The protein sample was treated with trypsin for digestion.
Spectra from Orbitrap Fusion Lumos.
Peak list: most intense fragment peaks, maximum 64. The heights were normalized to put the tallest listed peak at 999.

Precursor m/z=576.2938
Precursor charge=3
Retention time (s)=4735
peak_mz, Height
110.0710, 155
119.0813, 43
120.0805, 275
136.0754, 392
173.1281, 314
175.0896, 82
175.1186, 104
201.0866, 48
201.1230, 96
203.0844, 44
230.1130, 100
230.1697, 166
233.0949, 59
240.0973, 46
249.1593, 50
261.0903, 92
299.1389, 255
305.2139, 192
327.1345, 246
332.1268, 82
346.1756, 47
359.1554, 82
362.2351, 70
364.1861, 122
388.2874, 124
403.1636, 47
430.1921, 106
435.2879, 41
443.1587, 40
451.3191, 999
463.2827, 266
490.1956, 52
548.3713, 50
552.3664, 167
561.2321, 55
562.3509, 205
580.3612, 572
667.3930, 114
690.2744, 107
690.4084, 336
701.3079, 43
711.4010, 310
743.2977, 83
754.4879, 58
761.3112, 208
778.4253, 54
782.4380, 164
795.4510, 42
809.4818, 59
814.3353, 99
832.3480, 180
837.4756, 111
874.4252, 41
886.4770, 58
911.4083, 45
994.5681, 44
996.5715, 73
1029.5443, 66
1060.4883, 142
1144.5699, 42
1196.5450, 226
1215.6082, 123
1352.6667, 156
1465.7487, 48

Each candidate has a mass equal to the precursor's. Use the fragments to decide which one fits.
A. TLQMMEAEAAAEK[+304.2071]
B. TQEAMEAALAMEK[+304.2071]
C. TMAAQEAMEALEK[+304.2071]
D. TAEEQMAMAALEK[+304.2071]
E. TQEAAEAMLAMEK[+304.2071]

Candidate B. b and y ions matched to peaks: 2 for A, 11 for B, 3 for C, 4 for D and 9 for E.

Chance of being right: 0.99
Identified fragments: 451.3191 is y1 | 580.3612 is y2 | 711.4010 is y3 | 782.4380 is y4 | 230.1130 is b2 | 359.1554 is b3 | 430.1921 is b4 | 561.2321 is b5 | 690.2744 is b6 | 761.3112 is b7 | 832.3480 is b8 | 562.3509 is y2-H2O | 743.2977 is b7-H2O | 814.3353 is b8-H2O | 332.1268 is internal EAM | 403.1636 is internal AMEA | 305.2139 is cleaved tag